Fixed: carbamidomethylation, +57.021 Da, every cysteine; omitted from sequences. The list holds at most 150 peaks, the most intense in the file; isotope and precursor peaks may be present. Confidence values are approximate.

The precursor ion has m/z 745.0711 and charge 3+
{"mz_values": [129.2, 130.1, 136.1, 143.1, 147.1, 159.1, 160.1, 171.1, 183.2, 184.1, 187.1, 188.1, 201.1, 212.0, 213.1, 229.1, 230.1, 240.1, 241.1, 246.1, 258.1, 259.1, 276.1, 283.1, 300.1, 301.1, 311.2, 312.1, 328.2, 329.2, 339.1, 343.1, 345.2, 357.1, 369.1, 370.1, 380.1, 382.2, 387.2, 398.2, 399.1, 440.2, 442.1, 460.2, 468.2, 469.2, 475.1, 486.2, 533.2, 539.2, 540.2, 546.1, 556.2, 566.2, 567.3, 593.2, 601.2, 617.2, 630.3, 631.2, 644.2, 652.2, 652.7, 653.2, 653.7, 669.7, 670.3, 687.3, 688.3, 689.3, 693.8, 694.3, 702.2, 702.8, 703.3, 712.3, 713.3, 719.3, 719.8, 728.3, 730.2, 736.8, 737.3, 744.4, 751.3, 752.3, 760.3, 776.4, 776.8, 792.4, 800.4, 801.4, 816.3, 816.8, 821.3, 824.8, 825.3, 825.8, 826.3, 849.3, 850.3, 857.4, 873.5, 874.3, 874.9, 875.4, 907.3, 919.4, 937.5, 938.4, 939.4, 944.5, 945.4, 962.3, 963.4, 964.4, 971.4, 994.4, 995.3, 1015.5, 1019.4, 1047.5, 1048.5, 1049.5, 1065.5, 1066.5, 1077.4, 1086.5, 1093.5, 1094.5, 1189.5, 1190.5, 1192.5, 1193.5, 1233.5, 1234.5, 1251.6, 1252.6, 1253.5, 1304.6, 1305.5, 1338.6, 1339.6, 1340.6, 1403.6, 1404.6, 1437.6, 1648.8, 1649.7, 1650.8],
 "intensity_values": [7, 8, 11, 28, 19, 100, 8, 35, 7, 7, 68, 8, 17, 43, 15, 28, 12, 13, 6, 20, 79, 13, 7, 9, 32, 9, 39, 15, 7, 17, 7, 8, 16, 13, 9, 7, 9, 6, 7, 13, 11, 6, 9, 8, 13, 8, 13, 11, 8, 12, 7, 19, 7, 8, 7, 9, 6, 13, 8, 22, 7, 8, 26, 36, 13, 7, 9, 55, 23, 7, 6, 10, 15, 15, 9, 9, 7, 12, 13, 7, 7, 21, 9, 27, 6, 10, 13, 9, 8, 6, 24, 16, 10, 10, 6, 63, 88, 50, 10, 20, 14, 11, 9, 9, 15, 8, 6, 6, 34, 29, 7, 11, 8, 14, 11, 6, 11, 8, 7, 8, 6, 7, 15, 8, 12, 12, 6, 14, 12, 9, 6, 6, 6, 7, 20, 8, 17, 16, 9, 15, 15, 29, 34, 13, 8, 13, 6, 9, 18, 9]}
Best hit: SVAVEVPNVSWQHIGGLDVVK 99%
Monoisotopic mass: 2232.1903 Da
Precursor error: +0.5 ppm
Share of listed intensity explained: 37%
Cleavages seen: 18 of 20
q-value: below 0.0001
From protein: Vesicle-fusing ATPase (Tery_2337, Q112L7)
Residues: 363-383
Taxon: Trichodesmium erythraeum
Measured neutral mass: 2232.191 Da
Stretches of unproven order: S1-V2, G16-L17
What each peak is:
- y1, 147.1
- y2, 246.1
- y3, 345.2
- y4, 460.2
- y6, 630.3
- y7, 687.3
- y8, 800.4
- y9, 937.5
- y10, 1065.5
- y10(2+), 533.2
- y11, 1251.6
- y12, 1338.6
- y12(2+), 669.7
- y13, 1437.6
- y13(2+), 719.3
- y14(2+), 776.4
- y15, 1648.8
- y15(2+), 825.3
- y16(2+), 874.9
- b2, 187.1
- b3, 258.1
- b4, 357.1
- b5, 486.2
- b19(2+), 994.4
- y2-17, 229.1
- y3-17, 328.2
- y5-17, 556.2
- y9-18, 919.4
- y10-18, 1047.5
- y10-17, 1048.5
- b3-18, 240.1
- b4-18, 339.1
- b5-18, 468.2
- a4, 329.2
- imm. W, 159.1
- y7+i, 688.3
- y8+i, 801.4
- y10-17+i, 1049.5
- y11+i, 1252.6

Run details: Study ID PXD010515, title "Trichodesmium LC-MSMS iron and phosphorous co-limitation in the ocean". Sample species: Trichodesmium erythraeum IMS101. The sample: strain: IMS101. Protease for the digest: trypsin. Tandem mass spectra were obtained on Orbitrap Fusion. Fragment m/z values are accurate only to about 0.5.